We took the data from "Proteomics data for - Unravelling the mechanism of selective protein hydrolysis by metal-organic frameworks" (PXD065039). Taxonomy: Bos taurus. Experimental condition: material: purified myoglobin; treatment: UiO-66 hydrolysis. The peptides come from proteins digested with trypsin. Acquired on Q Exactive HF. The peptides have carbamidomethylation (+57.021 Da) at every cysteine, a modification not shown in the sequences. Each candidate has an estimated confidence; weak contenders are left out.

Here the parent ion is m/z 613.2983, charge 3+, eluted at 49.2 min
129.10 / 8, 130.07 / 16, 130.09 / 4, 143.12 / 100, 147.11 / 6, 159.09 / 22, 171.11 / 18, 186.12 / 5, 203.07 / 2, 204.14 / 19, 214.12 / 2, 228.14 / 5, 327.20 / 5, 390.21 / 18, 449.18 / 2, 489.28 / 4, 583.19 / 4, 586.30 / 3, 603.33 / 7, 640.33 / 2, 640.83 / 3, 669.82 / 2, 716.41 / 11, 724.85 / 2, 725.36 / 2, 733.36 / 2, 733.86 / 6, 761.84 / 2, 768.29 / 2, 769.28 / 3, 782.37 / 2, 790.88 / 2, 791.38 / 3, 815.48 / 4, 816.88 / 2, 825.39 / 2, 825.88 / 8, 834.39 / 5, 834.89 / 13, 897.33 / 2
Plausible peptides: {"GLSDGEWQQVLNVWGK and a sodium ion in place of a proton (+21.982 Da), position not fixed by the fragments": "90%"}
Species: Equus caballus
Ions assigned:
147.11 y1
204.14 y2
390.21 y3
489.28 y4
603.33 y5
716.41 y6
815.48 y7
733.36 y12++
790.88 y13++
834.39 y14++
171.11 b2
129.10 y1-H2O
130.09 y1-NH3
186.12 y2-H2O
586.30 y5-NH3
724.85 y12-NH3++
782.37 y13-NH3++
825.39 y14-H2O++
825.88 y14-NH3++
143.12 a2
203.07 internal SD
214.12 internal NV
228.14 internal QV
327.20 internal VLN
159.09 imm W
725.36 y12-NH3++ 13C